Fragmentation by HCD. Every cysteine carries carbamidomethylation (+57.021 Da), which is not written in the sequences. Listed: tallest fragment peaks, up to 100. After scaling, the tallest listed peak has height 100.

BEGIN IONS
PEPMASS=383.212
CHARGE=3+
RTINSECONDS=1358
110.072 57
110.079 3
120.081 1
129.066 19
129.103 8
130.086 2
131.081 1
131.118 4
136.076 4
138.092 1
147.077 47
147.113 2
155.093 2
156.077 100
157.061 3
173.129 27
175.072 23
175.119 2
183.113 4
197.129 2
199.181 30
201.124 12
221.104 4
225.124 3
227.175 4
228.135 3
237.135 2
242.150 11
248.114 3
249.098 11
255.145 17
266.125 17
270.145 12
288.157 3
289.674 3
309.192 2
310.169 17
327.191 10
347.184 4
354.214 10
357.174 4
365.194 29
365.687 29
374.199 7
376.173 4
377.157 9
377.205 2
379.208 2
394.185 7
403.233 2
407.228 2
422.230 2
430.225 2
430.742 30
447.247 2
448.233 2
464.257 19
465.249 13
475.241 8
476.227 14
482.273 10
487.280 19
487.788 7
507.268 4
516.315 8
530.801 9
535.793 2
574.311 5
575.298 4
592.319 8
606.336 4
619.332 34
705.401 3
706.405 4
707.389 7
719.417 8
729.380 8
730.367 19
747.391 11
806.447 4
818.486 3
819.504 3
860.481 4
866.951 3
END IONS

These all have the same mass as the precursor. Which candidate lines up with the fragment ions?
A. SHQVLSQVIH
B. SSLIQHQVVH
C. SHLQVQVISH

SSLIQHQVVH, candidate B. b and y ions matched: 2 for A, 15 for B and 4 for C.

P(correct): 99%
Ions assigned:
| m/z | ion |
|---|---|
| 110.072 | imm. H |
| 147.077 | a(2) |
| 156.077 | y(1) |
| 157.061 | b(2)-H2O |
| 173.129 | int. SL-CO |
| 175.072 | b(2) |
| 183.113 | int. SL-H2O |
| 199.181 | int. LI-CO |
| 201.124 | int. SL |
| 227.175 | int. LI |
| 228.135 | int. QV |
| 237.135 | y(2)-H2O |
| 242.150 | int. IQ |
| 255.145 | y(2) |
| 266.125 | int. QH |
| 270.145 | b(3)-H2O |
| 288.157 | b(3) |
| 310.169 | y(5)++ |
| 354.214 | y(3) |
| 365.194 | int. HQV |
| 365.687 | y(6)-NH3++ |
| 374.199 | y(6)++ |
| 377.205 | parent-H2O+++ |
| 379.208 | int. IQH |
| 394.185 | int. QHQ |
| 422.230 | y(7)-NH3++ |
| 430.742 | y(7)++ |
| 447.247 | b(8)++ |
| 465.249 | y(4)-NH3 |
| 482.273 | y(4) |
| 487.280 | y(8)++ |
| 507.268 | int. IQHQ |
| 530.801 | y(9)++ |
| 619.332 | y(5) |
| 730.367 | y(6)-NH3 |
| 747.391 | y(6) |
| 860.481 | y(7) |